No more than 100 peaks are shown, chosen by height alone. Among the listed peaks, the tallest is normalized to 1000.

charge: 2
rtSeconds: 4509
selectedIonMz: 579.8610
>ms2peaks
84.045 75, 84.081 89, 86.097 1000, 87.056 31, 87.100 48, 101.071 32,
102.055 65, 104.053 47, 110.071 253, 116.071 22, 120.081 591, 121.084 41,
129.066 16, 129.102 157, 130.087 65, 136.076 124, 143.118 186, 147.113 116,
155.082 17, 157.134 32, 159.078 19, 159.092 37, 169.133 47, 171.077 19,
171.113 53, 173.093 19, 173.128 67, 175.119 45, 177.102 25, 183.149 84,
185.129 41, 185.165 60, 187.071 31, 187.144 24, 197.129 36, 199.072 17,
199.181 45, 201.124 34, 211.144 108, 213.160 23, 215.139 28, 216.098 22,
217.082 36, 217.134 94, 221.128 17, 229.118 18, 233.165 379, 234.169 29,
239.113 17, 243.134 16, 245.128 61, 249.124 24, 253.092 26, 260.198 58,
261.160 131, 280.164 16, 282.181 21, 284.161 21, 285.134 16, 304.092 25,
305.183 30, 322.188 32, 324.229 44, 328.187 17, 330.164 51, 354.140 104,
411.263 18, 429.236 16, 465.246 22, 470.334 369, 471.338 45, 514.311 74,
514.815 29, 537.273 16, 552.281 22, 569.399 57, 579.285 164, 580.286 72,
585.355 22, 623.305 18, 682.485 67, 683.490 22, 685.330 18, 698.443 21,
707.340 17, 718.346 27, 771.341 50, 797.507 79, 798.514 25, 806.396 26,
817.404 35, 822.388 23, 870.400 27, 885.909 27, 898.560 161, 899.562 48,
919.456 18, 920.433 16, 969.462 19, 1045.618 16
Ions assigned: K-NH3 immonium = 84.08; L/I immonium = 86.10; L/I immonium 13C = 87.10; F immonium = 120.08; F immonium 13C = 121.08; y(1)-H2O = 129.10; y(1)-NH3 = 130.09; y(1) = 147.11; internal VP-CO = 169.13; internal PL-CO = 183.15; internal LV-CO = 185.17; internal VP = 197.13; internal TD-H2O = 199.07; internal DL-CO = 201.12; internal PL = 211.14; internal LV = 213.16; internal TD = 217.08; internal FT-CO = 221.13; internal DL = 229.12; a(2) = 233.17; a(2) 13C = 234.17; internal FT = 249.12; y(2) = 260.20; b(2) = 261.16; internal PLI = 324.23; internal DLV = 328.19; internal TDL = 330.16; internal TDLV = 429.24; y(4) = 470.33; y(4) 13C = 471.34; y(9)-H2O 2+ = 514.31; y(9)-H2O 2+ 13C = 514.82; y(5) = 569.40; y(6) = 682.49; y(6) 13C = 683.49; y(7) = 797.51; y(7) 13C = 798.51; y(8) = 898.56; y(8) 13C = 899.56; y(9) = 1045.62
Peptide: LFTDLVPLIK, probability 0.99
Mods: none; Formula: C57H95N11O14; Calculated monoisotopic mass: 1157.7060 Da; Error: +1.3 ppm; Explained intensity: 63%; Backbone bonds with an ion: 8 of 9; Measured neutral mass: 1157.707 Da; Residues whose order the peaks leave open: P7-L8

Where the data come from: The sample comes from Maribacter sp. MAR_2009_72. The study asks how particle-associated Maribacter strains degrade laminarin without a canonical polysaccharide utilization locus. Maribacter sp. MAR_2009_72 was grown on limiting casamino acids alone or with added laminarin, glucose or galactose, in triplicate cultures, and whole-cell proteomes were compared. The protease here was trypsin. Spectra from Q Exactive HF, fragmentation method HCD.